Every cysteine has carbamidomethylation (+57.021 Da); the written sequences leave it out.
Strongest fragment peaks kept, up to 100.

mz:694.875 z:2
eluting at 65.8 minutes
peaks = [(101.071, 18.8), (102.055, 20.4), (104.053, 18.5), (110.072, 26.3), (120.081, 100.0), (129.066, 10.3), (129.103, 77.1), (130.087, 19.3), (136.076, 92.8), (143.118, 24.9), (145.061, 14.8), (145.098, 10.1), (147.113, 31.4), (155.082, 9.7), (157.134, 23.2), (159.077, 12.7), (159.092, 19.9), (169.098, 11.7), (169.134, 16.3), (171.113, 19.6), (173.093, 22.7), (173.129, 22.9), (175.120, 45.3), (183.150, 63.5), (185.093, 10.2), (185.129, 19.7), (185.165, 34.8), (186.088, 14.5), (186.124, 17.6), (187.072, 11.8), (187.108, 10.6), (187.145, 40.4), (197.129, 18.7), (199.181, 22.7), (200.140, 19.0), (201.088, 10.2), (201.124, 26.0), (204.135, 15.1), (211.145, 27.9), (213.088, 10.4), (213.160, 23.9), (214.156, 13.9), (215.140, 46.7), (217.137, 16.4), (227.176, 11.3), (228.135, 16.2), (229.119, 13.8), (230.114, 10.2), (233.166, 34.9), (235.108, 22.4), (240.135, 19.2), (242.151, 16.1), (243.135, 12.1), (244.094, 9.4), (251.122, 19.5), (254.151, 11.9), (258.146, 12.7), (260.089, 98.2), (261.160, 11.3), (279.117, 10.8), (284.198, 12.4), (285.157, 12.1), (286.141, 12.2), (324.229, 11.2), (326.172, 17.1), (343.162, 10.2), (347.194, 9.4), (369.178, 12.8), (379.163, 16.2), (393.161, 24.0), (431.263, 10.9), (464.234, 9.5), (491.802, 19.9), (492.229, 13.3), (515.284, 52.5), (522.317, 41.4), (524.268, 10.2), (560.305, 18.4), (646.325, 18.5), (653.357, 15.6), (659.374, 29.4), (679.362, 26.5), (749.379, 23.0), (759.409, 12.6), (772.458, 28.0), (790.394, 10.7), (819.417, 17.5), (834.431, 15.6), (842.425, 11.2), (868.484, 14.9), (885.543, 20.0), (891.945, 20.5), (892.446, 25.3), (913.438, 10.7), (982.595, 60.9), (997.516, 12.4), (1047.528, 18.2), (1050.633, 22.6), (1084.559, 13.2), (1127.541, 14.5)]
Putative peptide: SGDFPLIVENLGK
ID confidence: 0.99
Molecular formula: C63H101N15O20
Monoisotopic mass: 1387.7347 Da
Bonds covered: 10 of 12
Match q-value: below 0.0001
Order not shown by the fragments: S1-G2, N10-L11
Peak identities:
- 120.081: F immonium
- 260.089: b3
- 129.103: y1-H2O
- 982.595: y9
- 147.113: y1
- 659.374: y6
- 772.458: y7
- 102.055: E immonium
- 885.543: y8
- 491.802: y9(2+)
- 130.087: y1-NH3
- 560.305: y5
- 186.124: y2-H2O
- 204.135: y2
- 145.061: b2
- 285.157: internal NLG
- 324.229: internal PLI
- 431.263: y4
- 187.108: y2-NH3
- 343.162: internal VEN

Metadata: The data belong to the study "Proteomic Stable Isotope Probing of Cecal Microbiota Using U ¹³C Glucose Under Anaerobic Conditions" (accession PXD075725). The sample: organism: mouse cecal microbiota; treatment: 100% U-13C glucose labelling; medium: deoxygenated M9 medium with 0.3 g/L sodium thioglycolate; setting: anaerobic incubation. Protein digestion was performed with trypsin. Tandem mass spectra were obtained on Orbitrap Fusion Lumos by means of HCD fragmentation.